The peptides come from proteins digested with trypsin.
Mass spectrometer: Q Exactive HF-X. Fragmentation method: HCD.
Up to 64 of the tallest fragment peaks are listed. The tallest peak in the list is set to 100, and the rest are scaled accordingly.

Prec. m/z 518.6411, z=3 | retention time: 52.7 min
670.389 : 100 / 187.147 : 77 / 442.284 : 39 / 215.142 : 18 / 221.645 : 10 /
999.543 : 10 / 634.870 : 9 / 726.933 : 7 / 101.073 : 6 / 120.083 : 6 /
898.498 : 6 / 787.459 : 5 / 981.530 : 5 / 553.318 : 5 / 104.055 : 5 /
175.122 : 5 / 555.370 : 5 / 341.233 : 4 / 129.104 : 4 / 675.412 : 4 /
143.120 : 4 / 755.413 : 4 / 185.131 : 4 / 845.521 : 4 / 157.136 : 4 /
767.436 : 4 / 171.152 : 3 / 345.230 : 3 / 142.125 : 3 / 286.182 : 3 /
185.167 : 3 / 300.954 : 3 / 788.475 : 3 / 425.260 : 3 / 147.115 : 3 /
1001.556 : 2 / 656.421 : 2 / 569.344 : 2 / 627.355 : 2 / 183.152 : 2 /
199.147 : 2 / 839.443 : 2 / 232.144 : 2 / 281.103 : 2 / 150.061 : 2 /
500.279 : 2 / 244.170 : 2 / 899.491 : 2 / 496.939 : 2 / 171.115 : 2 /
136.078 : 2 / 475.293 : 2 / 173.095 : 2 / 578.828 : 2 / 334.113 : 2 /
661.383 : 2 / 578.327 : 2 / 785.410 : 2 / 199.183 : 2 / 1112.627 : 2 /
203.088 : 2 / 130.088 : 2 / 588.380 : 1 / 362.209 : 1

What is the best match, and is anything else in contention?
TLALRPDMTLPIGR
Assignment confidence: high, 99%

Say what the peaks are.
670.389 y12^2, 187.147 a2, 442.284 y4, 215.142 b2, 221.645 y4^2, 999.543 b9, 634.870 y11^2, 726.933 y13^2, 898.498 b8, 787.459 y7, 981.530 b9-H2O, 104.055 Imm-M, 175.122 y1, 555.370 b5, 341.233 internal ALR, 143.120 internal IG-CO, 185.131 internal LA, 157.136 internal LA-CO, 345.230 y3, 286.182 b3, 425.260 y4-NH3, 656.421 y6, 232.144 y2, 500.279 b9^2, 171.115 internal IG, 578.828 y10^2 iso1, 661.383 y12-H2O^2, 578.327 y10^2, 1112.627 b10

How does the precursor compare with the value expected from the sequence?
The deviation from the calculated m/z of 518.6326 is +16.4 ppm.

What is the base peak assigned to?
Ion y12^2 is the peak at m/z 670.389: the last 12 residues (ALRPDMTLPIGR), charge 2+.

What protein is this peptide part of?
ATP phosphoribosyltransferase regulatory subunit (hisZ, A0A2X0QJT4, Brochothrix thermosphacta), residues 73 to 86.

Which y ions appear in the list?
y1, y2, y3, y4, y6, y7, y10, y11, y12 and y13.